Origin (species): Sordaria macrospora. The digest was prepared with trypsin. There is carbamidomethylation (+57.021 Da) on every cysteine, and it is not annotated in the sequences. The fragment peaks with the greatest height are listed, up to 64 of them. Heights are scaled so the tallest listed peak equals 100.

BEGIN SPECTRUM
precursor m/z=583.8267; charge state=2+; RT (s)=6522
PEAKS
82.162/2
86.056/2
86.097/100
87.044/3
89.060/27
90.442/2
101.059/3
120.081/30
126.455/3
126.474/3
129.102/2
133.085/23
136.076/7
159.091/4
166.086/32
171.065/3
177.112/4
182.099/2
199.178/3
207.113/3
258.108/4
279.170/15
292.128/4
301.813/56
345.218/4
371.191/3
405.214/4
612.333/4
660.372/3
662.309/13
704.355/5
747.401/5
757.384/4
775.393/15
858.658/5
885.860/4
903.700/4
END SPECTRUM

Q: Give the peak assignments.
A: 166.086 is y1; 279.170 is y2; 292.128 is b3; 405.214 is b4; 704.355 is b7; 775.393 is b8; 757.384 is b8-H2O; 207.113 is a2; 747.401 is a8; 258.108 is internal-DAA; 371.191 is internal-IDAA; 86.097 is Imm-L/I; 120.081 is Imm-F; 136.076 is Imm-Y

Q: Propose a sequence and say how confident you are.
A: YAGLIDAAIIF (99%)

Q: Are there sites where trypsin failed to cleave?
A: Missed cleavages: none.

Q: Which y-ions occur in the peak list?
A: y1 and y2.